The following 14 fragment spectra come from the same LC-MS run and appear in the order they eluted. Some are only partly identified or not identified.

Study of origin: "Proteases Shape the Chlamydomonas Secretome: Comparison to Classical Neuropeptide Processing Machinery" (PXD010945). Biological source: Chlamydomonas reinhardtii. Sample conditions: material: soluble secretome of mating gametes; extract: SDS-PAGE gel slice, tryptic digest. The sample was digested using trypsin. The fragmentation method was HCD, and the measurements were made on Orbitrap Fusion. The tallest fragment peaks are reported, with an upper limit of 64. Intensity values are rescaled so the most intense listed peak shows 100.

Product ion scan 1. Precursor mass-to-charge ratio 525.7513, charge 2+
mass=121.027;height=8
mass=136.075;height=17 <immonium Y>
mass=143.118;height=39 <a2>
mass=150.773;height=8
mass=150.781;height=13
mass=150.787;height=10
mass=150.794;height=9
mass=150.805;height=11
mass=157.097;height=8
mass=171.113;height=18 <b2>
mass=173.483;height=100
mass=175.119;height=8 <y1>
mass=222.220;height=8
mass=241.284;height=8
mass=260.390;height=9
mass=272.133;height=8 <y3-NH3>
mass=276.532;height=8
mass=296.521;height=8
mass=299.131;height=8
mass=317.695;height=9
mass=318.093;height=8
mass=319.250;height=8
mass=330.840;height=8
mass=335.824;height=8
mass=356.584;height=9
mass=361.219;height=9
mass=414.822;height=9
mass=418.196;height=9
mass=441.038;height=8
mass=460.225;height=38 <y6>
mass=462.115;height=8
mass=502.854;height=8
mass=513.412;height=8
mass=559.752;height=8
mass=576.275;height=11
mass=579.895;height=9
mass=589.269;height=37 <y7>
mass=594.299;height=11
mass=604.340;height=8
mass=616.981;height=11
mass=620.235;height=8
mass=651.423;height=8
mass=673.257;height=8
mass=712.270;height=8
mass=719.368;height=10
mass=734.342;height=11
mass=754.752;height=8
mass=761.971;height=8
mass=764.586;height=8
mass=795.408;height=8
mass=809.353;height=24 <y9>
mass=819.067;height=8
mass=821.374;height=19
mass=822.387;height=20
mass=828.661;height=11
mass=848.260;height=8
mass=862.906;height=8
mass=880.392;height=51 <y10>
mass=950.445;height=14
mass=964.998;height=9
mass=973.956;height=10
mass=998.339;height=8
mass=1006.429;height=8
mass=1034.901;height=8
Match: AVAGYEGGGGGR 0.90
Mods: none
Monoisotopic mass: 1049.4890 Da
Intensity explained: 29%
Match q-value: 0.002
Species: Chlamydomonas reinhardtii

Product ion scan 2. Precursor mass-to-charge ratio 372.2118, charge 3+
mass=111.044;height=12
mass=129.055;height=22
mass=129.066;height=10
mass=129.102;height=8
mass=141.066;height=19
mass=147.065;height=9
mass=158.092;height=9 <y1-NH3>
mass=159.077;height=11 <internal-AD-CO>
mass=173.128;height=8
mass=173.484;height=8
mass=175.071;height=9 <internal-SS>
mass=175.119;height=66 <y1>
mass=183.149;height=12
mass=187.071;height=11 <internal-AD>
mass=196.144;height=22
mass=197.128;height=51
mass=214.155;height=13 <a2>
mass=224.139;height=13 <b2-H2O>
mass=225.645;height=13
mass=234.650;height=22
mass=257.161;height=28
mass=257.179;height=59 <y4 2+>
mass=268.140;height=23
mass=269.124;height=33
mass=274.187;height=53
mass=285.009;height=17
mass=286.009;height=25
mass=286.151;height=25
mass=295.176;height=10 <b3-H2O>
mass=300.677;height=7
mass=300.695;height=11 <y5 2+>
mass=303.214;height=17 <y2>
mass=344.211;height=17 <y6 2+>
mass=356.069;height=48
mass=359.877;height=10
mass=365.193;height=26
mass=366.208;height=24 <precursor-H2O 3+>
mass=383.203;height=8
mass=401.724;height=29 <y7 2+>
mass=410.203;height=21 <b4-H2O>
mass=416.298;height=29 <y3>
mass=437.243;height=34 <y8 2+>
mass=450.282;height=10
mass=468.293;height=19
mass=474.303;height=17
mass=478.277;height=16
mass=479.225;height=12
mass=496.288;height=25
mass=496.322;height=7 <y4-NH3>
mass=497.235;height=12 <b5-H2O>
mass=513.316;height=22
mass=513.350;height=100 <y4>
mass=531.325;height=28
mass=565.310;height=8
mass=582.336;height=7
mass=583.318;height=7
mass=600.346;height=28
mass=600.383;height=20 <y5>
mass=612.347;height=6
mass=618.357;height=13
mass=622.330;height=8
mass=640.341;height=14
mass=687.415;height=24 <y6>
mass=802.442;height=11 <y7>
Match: QLADSSPLKR 0.99
Mods: none
Monoisotopic mass: 1113.6142 Da
Intensity explained: 42%
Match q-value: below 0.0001
Species: Chlamydomonas reinhardtii
Another precursor seems to contribute: ERPLSGTVVR [z=3] - 274.187 y2; 286.151 b2; 383.203 b3; 474.303 y4; 496.288 b4; 531.325 y5; 583.318 b5; 618.357 y6; 640.341 b6

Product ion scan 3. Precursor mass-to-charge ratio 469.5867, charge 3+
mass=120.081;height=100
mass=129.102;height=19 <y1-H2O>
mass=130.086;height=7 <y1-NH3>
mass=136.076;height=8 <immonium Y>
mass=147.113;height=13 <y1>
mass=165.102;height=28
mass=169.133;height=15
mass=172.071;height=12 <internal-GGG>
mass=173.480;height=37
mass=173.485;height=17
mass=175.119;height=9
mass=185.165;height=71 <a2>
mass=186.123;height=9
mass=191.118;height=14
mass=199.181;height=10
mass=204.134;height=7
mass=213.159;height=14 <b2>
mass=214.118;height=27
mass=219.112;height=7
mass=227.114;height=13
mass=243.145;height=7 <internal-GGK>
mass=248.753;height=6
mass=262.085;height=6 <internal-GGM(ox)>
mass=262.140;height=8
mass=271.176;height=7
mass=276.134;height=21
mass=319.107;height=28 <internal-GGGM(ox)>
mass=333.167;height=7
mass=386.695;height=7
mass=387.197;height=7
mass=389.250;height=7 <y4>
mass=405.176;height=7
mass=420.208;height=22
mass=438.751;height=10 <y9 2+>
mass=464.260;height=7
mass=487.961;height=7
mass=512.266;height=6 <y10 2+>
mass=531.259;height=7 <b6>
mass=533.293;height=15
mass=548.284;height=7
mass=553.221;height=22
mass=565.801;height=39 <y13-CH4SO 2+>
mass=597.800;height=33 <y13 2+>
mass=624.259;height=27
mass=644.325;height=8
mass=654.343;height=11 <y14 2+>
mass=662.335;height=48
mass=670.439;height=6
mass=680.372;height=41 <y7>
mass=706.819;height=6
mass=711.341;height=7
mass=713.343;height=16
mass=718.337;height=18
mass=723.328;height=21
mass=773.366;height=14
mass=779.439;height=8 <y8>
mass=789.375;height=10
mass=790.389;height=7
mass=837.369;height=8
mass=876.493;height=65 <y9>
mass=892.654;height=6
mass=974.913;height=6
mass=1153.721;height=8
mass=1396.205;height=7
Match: VIGGGM(ox)PVGAYGGKK 0.98
Mods: oxidation on M6
Monoisotopic mass: 1405.7388 Da
Intensity explained: 38%
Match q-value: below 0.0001
Species: Chlamydomonas reinhardtii
Another precursor seems to contribute: VNVAC(cam)MSR [z=2] - 175.119 y1; 214.118 b2; 553.221 y4; 624.259 y5; 723.328 y6; 837.369 y7

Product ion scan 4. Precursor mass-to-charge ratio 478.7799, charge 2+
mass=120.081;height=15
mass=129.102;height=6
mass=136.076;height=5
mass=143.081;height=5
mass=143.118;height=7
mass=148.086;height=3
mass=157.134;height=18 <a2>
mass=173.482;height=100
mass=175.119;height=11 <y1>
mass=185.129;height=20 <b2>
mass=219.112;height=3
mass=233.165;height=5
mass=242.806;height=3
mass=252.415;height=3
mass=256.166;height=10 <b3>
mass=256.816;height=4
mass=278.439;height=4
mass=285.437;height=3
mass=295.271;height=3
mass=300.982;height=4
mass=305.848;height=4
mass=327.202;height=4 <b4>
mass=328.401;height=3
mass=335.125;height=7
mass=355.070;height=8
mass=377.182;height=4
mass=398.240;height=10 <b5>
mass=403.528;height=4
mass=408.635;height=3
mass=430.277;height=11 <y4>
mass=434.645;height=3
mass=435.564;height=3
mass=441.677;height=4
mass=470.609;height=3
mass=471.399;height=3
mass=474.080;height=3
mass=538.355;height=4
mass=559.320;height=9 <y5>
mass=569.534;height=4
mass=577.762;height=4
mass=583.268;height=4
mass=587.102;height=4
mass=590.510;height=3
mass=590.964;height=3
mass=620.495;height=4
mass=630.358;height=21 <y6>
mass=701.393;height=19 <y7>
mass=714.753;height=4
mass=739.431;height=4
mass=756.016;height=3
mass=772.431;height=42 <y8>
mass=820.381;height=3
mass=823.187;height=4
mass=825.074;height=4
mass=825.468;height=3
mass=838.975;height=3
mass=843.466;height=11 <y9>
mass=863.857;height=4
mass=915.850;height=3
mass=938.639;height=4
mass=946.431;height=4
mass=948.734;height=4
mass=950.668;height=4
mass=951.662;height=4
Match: LAAAAEAALR 0.99
Mods: none
Monoisotopic mass: 955.5451 Da
Intensity explained: 37%
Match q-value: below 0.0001
Species: Chlamydomonas reinhardtii

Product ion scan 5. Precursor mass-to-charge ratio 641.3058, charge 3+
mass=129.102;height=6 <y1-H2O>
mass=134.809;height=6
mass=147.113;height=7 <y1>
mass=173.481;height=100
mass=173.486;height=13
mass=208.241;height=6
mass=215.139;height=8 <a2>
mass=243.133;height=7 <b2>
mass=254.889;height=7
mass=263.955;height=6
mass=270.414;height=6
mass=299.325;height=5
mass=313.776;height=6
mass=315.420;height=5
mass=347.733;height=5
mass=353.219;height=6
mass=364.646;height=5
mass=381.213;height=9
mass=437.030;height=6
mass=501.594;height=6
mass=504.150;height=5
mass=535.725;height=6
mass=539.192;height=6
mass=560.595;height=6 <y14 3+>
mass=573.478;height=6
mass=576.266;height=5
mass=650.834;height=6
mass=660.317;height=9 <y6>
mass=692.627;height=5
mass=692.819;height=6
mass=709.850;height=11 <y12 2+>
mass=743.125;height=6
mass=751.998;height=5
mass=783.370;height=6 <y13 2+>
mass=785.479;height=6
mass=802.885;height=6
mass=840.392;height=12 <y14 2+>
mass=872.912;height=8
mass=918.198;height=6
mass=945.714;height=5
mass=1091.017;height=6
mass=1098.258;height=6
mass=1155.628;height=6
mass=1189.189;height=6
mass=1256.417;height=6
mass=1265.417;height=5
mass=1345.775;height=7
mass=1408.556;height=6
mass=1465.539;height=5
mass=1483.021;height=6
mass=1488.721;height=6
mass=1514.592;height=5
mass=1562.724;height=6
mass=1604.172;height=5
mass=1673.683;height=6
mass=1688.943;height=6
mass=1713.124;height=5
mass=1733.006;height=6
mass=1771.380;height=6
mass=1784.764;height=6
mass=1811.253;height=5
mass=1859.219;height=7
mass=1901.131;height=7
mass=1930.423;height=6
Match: LENM(ox)VM(ox)LNERDDSPVK 0.90
Mods: oxidation on M4 and oxidation on M6
Monoisotopic mass: 1920.8921 Da
Intensity explained: 15%
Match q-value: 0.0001
Species: Chlamydomonas reinhardtii

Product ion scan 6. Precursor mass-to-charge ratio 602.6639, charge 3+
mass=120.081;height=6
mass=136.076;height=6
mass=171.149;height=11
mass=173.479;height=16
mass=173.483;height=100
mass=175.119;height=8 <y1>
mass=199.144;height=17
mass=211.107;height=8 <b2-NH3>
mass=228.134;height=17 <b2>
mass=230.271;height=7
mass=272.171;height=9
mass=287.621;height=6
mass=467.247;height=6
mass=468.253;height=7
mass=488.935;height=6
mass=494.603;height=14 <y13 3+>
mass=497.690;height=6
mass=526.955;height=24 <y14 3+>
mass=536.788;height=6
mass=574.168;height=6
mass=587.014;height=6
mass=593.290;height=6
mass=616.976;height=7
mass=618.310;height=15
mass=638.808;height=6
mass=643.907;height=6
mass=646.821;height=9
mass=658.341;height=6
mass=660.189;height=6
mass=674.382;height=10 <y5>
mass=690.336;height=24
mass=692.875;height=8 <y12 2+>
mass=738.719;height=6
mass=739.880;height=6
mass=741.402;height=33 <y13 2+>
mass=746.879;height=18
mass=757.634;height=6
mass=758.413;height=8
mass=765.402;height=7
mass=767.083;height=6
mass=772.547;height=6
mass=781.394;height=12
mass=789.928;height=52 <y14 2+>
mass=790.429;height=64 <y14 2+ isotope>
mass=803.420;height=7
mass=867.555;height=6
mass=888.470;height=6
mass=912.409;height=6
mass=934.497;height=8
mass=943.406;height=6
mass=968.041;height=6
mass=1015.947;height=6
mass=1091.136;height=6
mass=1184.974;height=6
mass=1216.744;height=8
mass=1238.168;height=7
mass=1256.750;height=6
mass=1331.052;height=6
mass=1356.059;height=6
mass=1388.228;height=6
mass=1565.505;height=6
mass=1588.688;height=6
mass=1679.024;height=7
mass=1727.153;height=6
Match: VQPPPEGLQSVEEIKR 0.90
Mods: none
Monoisotopic mass: 1804.9683 Da
Intensity explained: 32%
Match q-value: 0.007
Species: Chlamydomonas reinhardtii

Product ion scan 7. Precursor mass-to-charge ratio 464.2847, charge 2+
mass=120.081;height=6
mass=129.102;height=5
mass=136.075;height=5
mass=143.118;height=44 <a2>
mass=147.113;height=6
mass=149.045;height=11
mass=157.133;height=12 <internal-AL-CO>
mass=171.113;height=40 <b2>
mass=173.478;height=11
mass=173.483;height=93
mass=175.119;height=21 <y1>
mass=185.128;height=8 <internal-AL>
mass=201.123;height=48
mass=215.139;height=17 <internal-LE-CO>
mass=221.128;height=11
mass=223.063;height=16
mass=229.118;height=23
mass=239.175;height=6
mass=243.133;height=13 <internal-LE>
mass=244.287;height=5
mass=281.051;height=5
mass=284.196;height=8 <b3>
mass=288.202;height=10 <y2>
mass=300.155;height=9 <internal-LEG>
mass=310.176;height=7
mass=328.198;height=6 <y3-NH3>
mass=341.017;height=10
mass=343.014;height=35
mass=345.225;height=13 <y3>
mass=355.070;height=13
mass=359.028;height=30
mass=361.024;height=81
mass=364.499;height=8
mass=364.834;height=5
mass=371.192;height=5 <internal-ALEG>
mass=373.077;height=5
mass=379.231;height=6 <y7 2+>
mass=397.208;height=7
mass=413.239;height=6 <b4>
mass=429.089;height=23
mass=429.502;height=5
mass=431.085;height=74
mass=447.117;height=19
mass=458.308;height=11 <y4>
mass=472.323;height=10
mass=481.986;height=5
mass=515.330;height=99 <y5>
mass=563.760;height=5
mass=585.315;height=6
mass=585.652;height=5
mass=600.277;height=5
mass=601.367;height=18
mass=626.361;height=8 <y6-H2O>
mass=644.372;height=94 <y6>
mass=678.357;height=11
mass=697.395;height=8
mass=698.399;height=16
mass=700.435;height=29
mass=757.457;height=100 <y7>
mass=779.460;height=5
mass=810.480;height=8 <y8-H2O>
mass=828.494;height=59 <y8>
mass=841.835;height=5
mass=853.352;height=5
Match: VALEGLGIR 0.99
Mods: none
Monoisotopic mass: 926.5549 Da
Intensity explained: 46%
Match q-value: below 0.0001
Species: Chlamydomonas reinhardtii

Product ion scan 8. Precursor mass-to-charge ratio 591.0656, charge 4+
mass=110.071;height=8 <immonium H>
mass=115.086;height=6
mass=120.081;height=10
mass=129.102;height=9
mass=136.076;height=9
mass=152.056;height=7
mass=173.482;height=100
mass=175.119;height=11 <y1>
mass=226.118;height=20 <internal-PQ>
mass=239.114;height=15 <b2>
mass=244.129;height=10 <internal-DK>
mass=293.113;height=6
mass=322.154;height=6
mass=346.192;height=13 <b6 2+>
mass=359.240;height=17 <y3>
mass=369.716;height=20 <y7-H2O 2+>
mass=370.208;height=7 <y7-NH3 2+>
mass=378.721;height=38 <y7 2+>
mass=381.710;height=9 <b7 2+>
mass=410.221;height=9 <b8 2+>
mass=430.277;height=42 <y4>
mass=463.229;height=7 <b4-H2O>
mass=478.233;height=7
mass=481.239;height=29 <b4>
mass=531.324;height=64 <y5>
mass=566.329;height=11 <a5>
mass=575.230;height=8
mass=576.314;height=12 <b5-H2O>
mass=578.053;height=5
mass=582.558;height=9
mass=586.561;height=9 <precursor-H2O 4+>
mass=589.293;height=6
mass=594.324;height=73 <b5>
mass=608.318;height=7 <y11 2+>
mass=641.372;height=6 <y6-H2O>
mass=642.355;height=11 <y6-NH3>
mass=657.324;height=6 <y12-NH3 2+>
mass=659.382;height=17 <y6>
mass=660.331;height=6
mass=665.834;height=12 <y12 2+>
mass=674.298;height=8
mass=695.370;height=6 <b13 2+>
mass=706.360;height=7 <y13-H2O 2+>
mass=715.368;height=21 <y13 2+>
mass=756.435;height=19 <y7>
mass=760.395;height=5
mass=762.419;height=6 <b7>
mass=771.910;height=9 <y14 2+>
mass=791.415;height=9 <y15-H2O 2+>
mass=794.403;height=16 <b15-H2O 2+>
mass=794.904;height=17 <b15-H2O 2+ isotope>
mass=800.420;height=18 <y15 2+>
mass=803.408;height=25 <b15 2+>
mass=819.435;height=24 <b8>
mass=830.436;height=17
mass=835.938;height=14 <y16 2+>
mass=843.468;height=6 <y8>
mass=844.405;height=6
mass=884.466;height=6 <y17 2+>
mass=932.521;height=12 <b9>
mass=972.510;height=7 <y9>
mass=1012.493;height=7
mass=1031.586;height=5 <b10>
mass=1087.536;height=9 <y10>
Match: HTIELPAGLVDKDESPQTAALR 0.99
Mods: none
Monoisotopic mass: 2360.2336 Da
Intensity explained: 75%
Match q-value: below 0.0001
Species: Chlamydomonas reinhardtii

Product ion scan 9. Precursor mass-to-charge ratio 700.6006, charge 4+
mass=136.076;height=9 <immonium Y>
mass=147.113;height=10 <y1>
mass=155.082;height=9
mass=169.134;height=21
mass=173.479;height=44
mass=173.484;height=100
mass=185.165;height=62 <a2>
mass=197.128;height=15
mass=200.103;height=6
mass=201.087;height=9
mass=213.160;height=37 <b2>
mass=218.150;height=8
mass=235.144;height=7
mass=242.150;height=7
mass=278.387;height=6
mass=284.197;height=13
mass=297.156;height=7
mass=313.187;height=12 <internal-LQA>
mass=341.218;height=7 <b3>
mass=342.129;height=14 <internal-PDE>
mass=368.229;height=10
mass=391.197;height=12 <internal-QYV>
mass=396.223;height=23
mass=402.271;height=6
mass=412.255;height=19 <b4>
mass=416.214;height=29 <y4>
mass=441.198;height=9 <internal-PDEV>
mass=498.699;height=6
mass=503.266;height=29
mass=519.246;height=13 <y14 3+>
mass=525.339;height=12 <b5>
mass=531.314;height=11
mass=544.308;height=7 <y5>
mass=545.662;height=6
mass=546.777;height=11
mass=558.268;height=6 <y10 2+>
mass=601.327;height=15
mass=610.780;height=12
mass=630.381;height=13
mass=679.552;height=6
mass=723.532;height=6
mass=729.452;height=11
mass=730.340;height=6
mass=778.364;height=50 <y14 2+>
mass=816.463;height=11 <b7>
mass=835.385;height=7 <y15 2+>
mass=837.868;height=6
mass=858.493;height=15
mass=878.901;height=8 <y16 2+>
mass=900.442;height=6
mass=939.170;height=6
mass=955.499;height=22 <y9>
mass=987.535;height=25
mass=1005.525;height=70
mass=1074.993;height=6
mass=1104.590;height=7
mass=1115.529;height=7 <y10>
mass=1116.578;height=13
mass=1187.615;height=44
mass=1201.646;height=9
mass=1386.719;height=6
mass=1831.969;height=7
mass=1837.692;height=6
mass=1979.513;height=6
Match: VLQAIQYVQSNPDEVC(cam)PAGWKPGDK 0.98
Mods: carbamidomethylation on C16
Monoisotopic mass: 2798.3698 Da
Intensity explained: 36%
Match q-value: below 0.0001
Another precursor seems to contribute: VLAEEEVVELAAK [z=2] - 218.150 y2; 284.197 b3; 402.271 y4; 531.314 y5; 630.381 y6; 729.452 y7; 858.493 y8; 987.535 y9; 1116.578 y10; 1187.615 y11

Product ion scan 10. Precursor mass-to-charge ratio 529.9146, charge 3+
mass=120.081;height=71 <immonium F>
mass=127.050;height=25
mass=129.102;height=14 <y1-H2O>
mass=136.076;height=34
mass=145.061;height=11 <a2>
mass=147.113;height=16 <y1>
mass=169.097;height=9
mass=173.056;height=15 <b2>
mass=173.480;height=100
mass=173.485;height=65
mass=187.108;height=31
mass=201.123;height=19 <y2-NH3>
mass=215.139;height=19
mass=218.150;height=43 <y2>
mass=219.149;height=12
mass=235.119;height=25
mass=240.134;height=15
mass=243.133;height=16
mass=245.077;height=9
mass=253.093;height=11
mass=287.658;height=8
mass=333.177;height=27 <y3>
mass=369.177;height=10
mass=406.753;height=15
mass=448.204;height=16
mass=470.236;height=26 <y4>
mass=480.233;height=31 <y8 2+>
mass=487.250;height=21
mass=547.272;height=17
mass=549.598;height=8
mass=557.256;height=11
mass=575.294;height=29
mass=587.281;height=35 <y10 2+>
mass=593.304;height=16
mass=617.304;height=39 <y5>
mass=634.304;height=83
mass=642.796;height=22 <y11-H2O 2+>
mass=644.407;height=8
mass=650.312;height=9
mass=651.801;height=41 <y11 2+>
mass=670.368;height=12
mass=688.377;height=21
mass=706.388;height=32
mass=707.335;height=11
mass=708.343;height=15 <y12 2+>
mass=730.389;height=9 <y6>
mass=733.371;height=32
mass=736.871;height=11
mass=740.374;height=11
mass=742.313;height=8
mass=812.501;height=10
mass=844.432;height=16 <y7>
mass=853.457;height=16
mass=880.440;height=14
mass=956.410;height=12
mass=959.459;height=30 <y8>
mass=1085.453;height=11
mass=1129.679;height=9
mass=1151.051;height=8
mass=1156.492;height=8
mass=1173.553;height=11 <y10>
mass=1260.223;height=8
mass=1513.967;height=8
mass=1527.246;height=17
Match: GDLEDVDNLFHDAK 0.99
Mods: none
Monoisotopic mass: 1586.7213 Da
Intensity explained: 36%
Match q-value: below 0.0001
Species: Chlamydomonas reinhardtii

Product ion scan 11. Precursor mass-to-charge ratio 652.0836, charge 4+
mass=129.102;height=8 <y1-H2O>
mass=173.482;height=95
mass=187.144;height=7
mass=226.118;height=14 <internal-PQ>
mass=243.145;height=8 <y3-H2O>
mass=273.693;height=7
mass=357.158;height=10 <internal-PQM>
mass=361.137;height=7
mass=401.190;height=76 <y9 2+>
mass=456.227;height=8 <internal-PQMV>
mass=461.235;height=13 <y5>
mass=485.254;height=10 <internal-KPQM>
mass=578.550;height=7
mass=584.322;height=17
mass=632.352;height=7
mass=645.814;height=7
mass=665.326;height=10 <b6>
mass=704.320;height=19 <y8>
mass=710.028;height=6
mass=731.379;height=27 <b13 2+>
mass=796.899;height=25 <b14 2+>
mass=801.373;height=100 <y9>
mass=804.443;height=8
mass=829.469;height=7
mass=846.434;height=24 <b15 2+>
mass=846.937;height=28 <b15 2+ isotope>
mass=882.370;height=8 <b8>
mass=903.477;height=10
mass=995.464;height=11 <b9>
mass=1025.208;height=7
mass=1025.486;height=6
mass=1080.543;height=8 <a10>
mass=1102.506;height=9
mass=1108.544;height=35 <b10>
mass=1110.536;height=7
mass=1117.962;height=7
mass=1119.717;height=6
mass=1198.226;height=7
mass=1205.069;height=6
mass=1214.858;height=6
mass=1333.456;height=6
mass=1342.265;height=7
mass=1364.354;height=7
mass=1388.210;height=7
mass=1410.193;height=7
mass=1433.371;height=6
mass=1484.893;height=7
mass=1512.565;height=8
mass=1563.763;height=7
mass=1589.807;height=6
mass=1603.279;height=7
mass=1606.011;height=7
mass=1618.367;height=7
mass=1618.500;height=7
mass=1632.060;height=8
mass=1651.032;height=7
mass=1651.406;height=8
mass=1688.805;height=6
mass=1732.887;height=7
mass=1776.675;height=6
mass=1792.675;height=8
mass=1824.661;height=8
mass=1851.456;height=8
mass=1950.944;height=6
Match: HGVELEGC(cam)LLKPQMVIPGADAEGGK 0.90
Mods: carbamidomethylation on C8
Monoisotopic mass: 2604.3040 Da
Intensity explained: 52%
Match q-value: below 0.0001
Species: Chlamydomonas reinhardtii

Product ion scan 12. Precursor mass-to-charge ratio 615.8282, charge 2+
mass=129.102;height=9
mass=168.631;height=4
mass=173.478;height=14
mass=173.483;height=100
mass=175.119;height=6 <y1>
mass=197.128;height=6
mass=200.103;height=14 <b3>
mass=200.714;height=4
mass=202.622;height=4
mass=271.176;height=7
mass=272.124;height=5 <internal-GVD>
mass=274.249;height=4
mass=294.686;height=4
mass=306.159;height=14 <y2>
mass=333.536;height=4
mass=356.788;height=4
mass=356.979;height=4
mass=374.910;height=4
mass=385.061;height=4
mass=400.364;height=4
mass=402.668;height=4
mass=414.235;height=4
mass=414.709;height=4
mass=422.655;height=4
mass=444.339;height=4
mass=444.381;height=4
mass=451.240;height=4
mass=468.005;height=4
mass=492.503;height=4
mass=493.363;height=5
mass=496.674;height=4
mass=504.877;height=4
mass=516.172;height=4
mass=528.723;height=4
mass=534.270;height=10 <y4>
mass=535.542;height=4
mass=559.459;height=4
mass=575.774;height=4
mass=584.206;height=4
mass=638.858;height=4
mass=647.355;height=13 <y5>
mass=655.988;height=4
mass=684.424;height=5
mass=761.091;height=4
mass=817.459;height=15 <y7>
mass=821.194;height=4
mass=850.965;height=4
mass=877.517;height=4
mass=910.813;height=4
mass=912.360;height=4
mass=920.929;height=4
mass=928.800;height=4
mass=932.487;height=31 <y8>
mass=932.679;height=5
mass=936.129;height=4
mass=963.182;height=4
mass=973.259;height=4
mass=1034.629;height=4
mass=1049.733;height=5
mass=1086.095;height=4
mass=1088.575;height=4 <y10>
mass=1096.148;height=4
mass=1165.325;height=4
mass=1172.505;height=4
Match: AAGVDGLILDMR 0.99
Mods: none
Monoisotopic mass: 1229.6438 Da
Intensity explained: 24%
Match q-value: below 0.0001
Species: Chlamydomonas reinhardtii

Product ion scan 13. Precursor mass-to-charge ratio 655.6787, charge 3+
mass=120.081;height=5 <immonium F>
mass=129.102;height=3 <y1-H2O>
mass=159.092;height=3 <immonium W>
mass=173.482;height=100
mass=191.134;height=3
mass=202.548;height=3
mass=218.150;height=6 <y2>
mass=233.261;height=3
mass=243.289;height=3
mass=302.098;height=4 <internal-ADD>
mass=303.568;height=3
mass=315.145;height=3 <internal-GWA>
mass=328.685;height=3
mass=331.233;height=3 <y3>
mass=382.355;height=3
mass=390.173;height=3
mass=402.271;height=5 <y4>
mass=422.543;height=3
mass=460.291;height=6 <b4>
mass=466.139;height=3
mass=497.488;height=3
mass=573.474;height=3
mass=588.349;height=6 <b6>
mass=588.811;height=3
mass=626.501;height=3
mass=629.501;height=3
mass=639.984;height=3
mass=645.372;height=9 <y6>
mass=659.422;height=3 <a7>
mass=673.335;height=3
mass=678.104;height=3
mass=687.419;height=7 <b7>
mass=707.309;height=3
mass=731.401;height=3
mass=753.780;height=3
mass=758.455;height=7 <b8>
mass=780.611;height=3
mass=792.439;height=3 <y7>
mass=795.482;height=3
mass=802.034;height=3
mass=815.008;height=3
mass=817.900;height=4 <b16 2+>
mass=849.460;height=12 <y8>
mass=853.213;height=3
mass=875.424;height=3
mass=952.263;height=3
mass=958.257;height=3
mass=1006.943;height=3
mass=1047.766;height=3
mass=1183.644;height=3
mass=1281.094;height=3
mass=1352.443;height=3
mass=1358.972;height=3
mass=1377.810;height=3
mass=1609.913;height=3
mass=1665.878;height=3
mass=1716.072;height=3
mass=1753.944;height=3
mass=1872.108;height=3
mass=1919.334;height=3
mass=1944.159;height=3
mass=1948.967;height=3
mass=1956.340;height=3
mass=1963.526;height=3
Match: KAFIAGVADDQGFGWAIAK 0.99
Mods: none
Monoisotopic mass: 1964.0156 Da
Intensity explained: 27%
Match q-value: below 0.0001
Species: Chlamydomonas reinhardtii

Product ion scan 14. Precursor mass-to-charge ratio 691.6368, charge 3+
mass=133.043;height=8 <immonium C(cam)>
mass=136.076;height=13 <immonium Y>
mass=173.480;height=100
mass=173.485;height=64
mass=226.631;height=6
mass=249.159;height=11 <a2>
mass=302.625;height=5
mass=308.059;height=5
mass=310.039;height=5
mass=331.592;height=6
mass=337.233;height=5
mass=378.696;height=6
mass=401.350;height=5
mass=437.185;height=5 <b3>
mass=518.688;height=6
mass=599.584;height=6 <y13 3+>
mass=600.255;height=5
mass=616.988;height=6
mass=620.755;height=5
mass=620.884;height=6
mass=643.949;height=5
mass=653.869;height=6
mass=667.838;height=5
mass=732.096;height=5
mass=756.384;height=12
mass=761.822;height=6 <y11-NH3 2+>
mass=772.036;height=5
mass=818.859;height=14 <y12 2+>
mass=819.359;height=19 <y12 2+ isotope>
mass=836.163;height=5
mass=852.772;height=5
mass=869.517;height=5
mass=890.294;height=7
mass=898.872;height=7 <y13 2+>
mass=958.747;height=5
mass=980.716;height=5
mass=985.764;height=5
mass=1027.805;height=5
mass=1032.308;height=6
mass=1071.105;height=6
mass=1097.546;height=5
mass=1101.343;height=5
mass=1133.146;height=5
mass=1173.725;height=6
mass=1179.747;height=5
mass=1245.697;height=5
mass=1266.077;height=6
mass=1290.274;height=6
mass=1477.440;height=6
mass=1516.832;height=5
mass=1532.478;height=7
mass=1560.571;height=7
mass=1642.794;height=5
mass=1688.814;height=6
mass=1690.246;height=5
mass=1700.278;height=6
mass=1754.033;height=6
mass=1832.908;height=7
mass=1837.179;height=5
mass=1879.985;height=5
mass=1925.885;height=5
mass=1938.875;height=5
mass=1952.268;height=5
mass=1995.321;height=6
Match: LYC(cam)PFNAYDHNWMWR 0.60; alternatively something else 0.40